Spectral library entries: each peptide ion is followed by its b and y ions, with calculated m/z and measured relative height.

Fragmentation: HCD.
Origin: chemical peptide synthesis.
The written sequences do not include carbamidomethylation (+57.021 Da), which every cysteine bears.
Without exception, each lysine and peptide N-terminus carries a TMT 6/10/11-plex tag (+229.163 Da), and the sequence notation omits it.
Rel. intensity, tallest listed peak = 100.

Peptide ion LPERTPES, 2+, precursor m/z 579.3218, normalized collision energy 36
815.389 ... 100 y7
343.254 ... 50 b1
526.801 ... 21 b7^2+
363.229 ... 19 b4^2+
332.145 ... 18 y3
569.350 ... 15 b3
589.294 ... 10 y5
413.753 ... 8 b5^2+
433.193 ... 4 y4
718.337 ... 2 y6
235.092 ... 1 y2
462.279 ... 1 b6^2+

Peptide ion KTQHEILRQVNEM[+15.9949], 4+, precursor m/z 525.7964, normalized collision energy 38
602.697 ... 100 b11^3+
408.771 ... 71 b3^2+
477.300 ... 63 b4^2+
166.053 ... 54 y1
541.822 ... 52 b5^2+
488.973 ... 46 b8^3+
531.659 ... 44 b9^3+
361.550 ... 36 b5^3+
564.682 ... 28 b10^3+
645.711 ... 25 b12^3+
399.245 ... 16 b6^3+
598.364 ... 16 b6^2+
318.536 ... 13 b4^3+
294.218 ... 8 b1^2+
344.742 ... 8 b2^2+
654.906 ... 8 b7^2+
732.956 ... 7 b8^2+
903.541 ... 6 b11^2+
796.985 ... 5 b9^2+
295.096 ... 3 y2
816.534 ... 3 b3
905.451 ... 3 y7
436.940 ... 2 b7^3+

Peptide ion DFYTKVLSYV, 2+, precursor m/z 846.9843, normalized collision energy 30
663.397 ... 100 b7^2+
706.913 ... 78 b8^2+
788.445 ... 56 b9^2+
606.855 ... 53 b6^2+
345.197 ... 22 b1
557.321 ... 20 b5^2+
1348.771 ... 9 y9
492.266 ... 8 b2
937.592 ... 8 y6
655.329 ... 7 b3
756.377 ... 7 b4
1038.640 ... 7 y7
281.150 ... 6 y2
1201.703 ... 5 y8

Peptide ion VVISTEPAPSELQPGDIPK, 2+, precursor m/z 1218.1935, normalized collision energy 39
473.328 ... 100 y2
428.307 ... 50 b2
855.514 ... 42 y6
329.239 ... 37 b1
858.513 ... 34 b6
541.391 ... 31 b3
586.413 ... 31 y3
628.423 ... 18 b4
376.276 ... 16 y1
1026.603 ... 15 b8
729.471 ... 12 b5
955.566 ... 6 b7
1339.731 ... 4 b11
1409.784 ... 4 y11
983.572 ... 3 y7
1096.656 ... 3 y8
1577.874 ... 3 y13
1452.815 ... 2 b12
1580.873 ... 2 b13
758.461 ... 1 y5

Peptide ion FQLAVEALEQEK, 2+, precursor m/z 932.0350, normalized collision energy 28
505.297 ... 100 b2
689.418 ... 98 b4
788.487 ... 96 b5
917.529 ... 88 b6
618.381 ... 84 b3
1075.583 ... 79 y7
946.541 ... 75 y6
1245.689 ... 74 y9
376.276 ... 72 y1
633.377 ... 62 y3
762.419 ... 61 y4
377.239 ... 58 b1
1358.773 ... 58 y10
1174.652 ... 51 y8
1487.794 ... 50 b11
875.504 ... 48 y5
988.567 ... 48 b7
1101.651 ... 38 b8
1230.693 ... 38 b9
1486.831 ... 34 y11

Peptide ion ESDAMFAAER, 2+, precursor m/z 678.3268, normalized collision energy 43
175.119 ... 100 y1
763.349 ... 70 b5
561.272 ... 63 b3
632.309 ... 61 b4
795.382 ... 47 y7
359.213 ... 25 b1
910.409 ... 25 y8
446.236 ... 17 y4
997.441 ... 12 y9
981.455 ... 11 b7
375.199 ... 8 y3
593.304 ... 8 y5
304.162 ... 7 y2
724.345 ... 5 y6
455.708 ... 3 y8^2+
1052.492 ... 3 b8

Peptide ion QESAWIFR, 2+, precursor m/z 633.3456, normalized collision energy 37
831.420 ... 100 b5
645.341 ... 97 b4
175.119 ... 77 y1
944.504 ... 37 b6
779.420 ... 35 y6
908.462 ... 31 y7
358.229 ... 25 b1
487.271 ... 23 b2
574.303 ... 22 b3
322.187 ... 12 y2
692.388 ... 8 y5
435.271 ... 7 y3
621.351 ... 7 y4

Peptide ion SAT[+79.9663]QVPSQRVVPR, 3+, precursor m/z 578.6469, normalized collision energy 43
175.119 ... 100 y1
272.172 ... 73 y2
469.780 ... 72 y8^2+
317.202 ... 50 b1
470.309 ... 45 y4
388.239 ... 43 b2
938.553 ... 28 y8
371.240 ... 23 y3
583.344 ... 21 y10^2+
519.314 ... 16 y9^2+
377.738 ... 7 y6^2+
841.500 ... 5 y7

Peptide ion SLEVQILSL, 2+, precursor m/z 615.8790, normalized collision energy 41
786.456 ... 100 b5
559.329 ... 94 b3
658.397 ... 65 b4
219.134 ... 17 y2
430.286 ... 13 b2
899.540 ... 10 b6
132.102 ... 8 y1
317.202 ... 7 b1

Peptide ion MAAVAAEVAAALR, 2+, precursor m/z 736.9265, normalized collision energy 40
175.119 ... 100 y1
503.285 ... 100 b3
873.470 ... 100 b7
361.211 ... 92 b1
432.248 ... 83 b2
602.353 ... 71 b4
673.390 ... 66 b5
1112.642 ... 66 y12
600.383 ... 52 y6
744.428 ... 49 b6
871.500 ... 49 y9
1041.605 ... 39 y11
970.568 ... 34 y10
800.462 ... 23 y8
972.539 ... 20 b8
1043.576 ... 17 b9
430.277 ... 15 y4
501.314 ... 13 y5
288.203 ... 12 y2
359.240 ... 12 y3
729.425 ... 10 y7
1114.613 ... 7 b10
1185.650 ... 3 b11

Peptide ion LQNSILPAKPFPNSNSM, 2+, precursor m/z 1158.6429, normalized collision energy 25
898.556 ... 100 b6
893.382 ... 51 y8
834.516 ... 47 b11^2+
785.472 ... 40 b5
712.456 ... 34 b9^2+
649.261 ... 32 y6
1418.730 ... 32 y11
1423.904 ... 19 b9
1040.601 ... 18 b15^2+
1084.117 ... 17 b16^2+
940.064 ... 12 b13^2+
343.254 ... 11 b1
983.580 ... 11 b14^2+
471.313 ... 10 b2
672.388 ... 10 b4
585.356 ... 9 b3
1066.646 ... 8 b8
1531.814 ... 6 y12
1250.640 ... 5 y9
1668.025 ... 3 b11
883.042 ... 2 b12^2+